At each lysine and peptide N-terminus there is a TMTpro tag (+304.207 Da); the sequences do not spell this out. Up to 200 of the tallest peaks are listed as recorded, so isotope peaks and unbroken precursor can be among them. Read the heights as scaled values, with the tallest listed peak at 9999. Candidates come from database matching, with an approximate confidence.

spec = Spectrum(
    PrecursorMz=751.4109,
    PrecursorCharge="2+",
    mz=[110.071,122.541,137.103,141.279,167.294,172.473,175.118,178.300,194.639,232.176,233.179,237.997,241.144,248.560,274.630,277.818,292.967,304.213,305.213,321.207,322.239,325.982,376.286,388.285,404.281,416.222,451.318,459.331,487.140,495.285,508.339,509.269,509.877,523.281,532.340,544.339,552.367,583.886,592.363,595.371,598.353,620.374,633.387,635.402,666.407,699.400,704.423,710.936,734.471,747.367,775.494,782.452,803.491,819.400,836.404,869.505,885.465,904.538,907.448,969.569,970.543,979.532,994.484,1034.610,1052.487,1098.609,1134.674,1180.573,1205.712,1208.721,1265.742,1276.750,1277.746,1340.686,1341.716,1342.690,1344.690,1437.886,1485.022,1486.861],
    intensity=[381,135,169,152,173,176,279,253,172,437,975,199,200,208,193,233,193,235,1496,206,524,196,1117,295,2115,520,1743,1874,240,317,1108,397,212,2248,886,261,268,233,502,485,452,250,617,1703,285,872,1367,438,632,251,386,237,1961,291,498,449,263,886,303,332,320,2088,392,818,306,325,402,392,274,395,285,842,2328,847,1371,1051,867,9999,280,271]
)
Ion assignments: 451.318 is y1, 508.339 is y2, 595.371 is y3, 666.407 is y4, 979.532 is y7, 523.281 is b1, 836.404 is b4, 907.448 is b5, 994.484 is b6, 495.285 is a1, 305.213 is intact tag
Assignment: W(+31.99)PSEASGK
Conf.: 0.90
Modifications: dioxidation on W1
Chemical formula: C54[13C]14H106N12[15N]4O21
Monoisotopic mass: 1500.8070 Da
Matched intensity: 19%
Backbone bonds with an ion: 5 of 7
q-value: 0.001
Measured neutral mass: 1500.807 Da

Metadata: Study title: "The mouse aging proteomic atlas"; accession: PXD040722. The sample was prepared from Mus musculus. Sample details: strain: C57BL/6J; genotype: wild type; mixed in run: ages 6, 15, 24 and 30 months. Digest: trypsin. Note that the instrument was Orbitrap Fusion Lumos.